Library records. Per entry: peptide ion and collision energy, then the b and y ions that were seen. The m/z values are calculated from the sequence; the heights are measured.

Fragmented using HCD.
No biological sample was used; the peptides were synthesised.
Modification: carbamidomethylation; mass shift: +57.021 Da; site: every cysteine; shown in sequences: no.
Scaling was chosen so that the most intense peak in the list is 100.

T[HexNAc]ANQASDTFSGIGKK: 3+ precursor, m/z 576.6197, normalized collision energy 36
[
1039.542 (int. 100) [y10]
1110.579 (int. 87) [y11]
332.229 (int. 44) [y3]
589.367 (int. 34) [y6]
837.483 (int. 33) [y8]
952.510 (int. 27) [y9]
502.335 (int. 24) [y5]
736.435 (int. 21) [y7]
676.844 (int. 20) [y13++]
147.113 (int. 15) [y1]
1238.638 (int. 13) [y12]
445.313 (int. 9) [y4]
1352.680 (int. 8) [y13]
275.208 (int. 7) [y2]
619.822 (int. 6) [y12++]
712.362 (int. 6) [y14++]
555.793 (int. 4) [y11++]
520.275 (int. 2) [y10++]
419.245 (int. 1) [y8++]
]

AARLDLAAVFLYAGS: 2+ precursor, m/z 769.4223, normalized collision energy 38
[
881.520 (int. 100) [b9]
1028.589 (int. 83) [b10]
782.452 (int. 76) [b8]
1141.673 (int. 34) [b11]
711.415 (int. 18) [b7]
391.730 (int. 17) [b8++]
527.294 (int. 17) [b5]
441.264 (int. 14) [b9++]
163.071 (int. 6) [y2]
640.378 (int. 6) [b6]
106.050 (int. 5) [y1]
234.108 (int. 5) [y3]
356.211 (int. 4) [b7++]
1304.736 (int. 4) [b12]
397.172 (int. 3) [y4]
299.183 (int. 2) [b3]
514.798 (int. 2) [b10++]
756.393 (int. 2) [y7]
]

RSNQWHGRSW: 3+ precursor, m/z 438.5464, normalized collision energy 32
[
642.311 (int. 100) [y5]
486.242 (int. 91) [b4]
505.252 (int. 90) [y4]
321.659 (int. 30) [y5++]
672.321 (int. 28) [b5]
358.183 (int. 27) [b3]
828.390 (int. 12) [y6]
292.129 (int. 7) [y2]
205.097 (int. 5) [y1]
405.194 (int. 5) [b6++]
244.140 (int. 4) [b2]
555.271 (int. 4) [b9++]
579.265 (int. 4) [y9++]
414.699 (int. 3) [y6++]
511.755 (int. 3) [b8++]
179.595 (int. 2) [b3++]
]

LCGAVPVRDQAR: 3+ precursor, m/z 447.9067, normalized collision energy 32
[
534.799 (int. 100) [y10++]
614.814 (int. 78) [y11++]
421.236 (int. 18) [y7++]
374.215 (int. 12) [y3]
506.288 (int. 9) [y9++]
175.119 (int. 8) [y1]
470.770 (int. 6) [y8++]
274.122 (int. 4) [b2]
489.242 (int. 2) [y4]
841.464 (int. 2) [y7]
]

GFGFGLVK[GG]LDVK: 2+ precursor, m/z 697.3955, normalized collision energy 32
[
985.604 (int. 100) [y8]
815.499 (int. 67) [y6]
716.430 (int. 58) [y5]
262.119 (int. 47) [b3]
246.181 (int. 29) [y2]
1189.694 (int. 29) [y10]
205.097 (int. 27) [b2]
928.583 (int. 23) [y7]
474.292 (int. 22) [y4]
147.113 (int. 15) [y1]
361.208 (int. 11) [y3]
1132.672 (int. 11) [y9]
566.840 (int. 8) [y9++]
595.351 (int. 6) [y10++]
579.293 (int. 4) [b6]
920.499 (int. 4) [b8]
1148.610 (int. 4) [b10]
409.187 (int. 3) [b4]
464.795 (int. 3) [y7++]
466.208 (int. 3) [b5]
493.306 (int. 3) [y8++]
678.361 (int. 3) [b7]
408.253 (int. 2) [y6++]
668.885 (int. 2) [y11++]
1033.583 (int. 2) [b9]
1247.678 (int. 2) [b11]
]

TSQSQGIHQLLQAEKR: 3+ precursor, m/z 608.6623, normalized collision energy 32
[
754.421 (int. 100) [y13++]
646.875 (int. 36) [y11++]
189.087 (int. 31) [b2]
631.352 (int. 31) [y5]
818.450 (int. 31) [y14++]
175.119 (int. 26) [y1]
561.823 (int. 25) [y9++]
503.294 (int. 19) [y4]
744.436 (int. 18) [y6]
861.966 (int. 17) [y15++]
857.520 (int. 14) [y7]
710.905 (int. 13) [y12++]
761.386 (int. 13) [b14++]
985.579 (int. 12) [y8]
303.214 (int. 9) [y2]
1122.638 (int. 9) [y9]
432.257 (int. 5) [y3]
839.401 (int. 4) [b8]
316.180 (int. 3) [y5++]
317.146 (int. 3) [b3]
404.178 (int. 3) [b4]
493.293 (int. 3) [y8++]
618.365 (int. 3) [y10++]
1292.743 (int. 3) [y11]
]

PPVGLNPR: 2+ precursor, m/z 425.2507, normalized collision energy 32
[
752.441 (int. 100) [y7]
556.320 (int. 88) [y5]
376.724 (int. 58) [y7++]
655.389 (int. 53) [y6]
175.119 (int. 16) [y1]
272.172 (int. 9) [y2]
195.113 (int. 5) [b2]
294.181 (int. 5) [b3]
578.330 (int. 5) [b6]
386.215 (int. 4) [y3]
499.299 (int. 4) [y4]
]

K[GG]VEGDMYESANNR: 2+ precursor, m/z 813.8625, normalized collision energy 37
[
1285.511 (int. 100) [y11]
984.420 (int. 56) [y8]
1156.469 (int. 52) [y10]
561.274 (int. 37) [y5]
853.380 (int. 24) [y7]
175.119 (int. 23) [y1]
690.317 (int. 22) [y6]
1384.580 (int. 22) [y12]
1099.447 (int. 16) [y9]
471.256 (int. 14) [b3]
474.242 (int. 9) [y4]
342.214 (int. 7) [b2]
403.205 (int. 7) [y3]
289.162 (int. 6) [y2]
]

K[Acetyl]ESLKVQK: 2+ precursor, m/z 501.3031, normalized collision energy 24
[
702.451 (int. 100) [y6]
300.155 (int. 53) [b2]
855.493 (int. 47) [b7]
147.113 (int. 39) [y1]
727.435 (int. 26) [b6]
831.493 (int. 23) [y7]
275.171 (int. 16) [y2]
374.240 (int. 16) [y3]
387.187 (int. 15) [b3]
502.335 (int. 13) [y4]
500.271 (int. 10) [b4]
615.419 (int. 10) [y5]
628.366 (int. 7) [b5]
428.250 (int. 6) [b7++]
]

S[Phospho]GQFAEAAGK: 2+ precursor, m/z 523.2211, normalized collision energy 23
[
693.357 (int. 100) [y7]
546.288 (int. 37) [y6]
353.086 (int. 33) [b3]
475.251 (int. 17) [y5]
204.134 (int. 13) [y2]
346.208 (int. 11) [y4]
500.154 (int. 9) [b4]
275.171 (int. 8) [y3]
411.211 (int. 5) [y8++]
147.113 (int. 4) [y1]
571.191 (int. 4) [b5]
225.027 (int. 2) [b2]
771.271 (int. 2) [b7]
821.415 (int. 2) [y8]
842.308 (int. 2) [b8]
878.437 (int. 2) [y9]
700.234 (int. 1) [b6]
]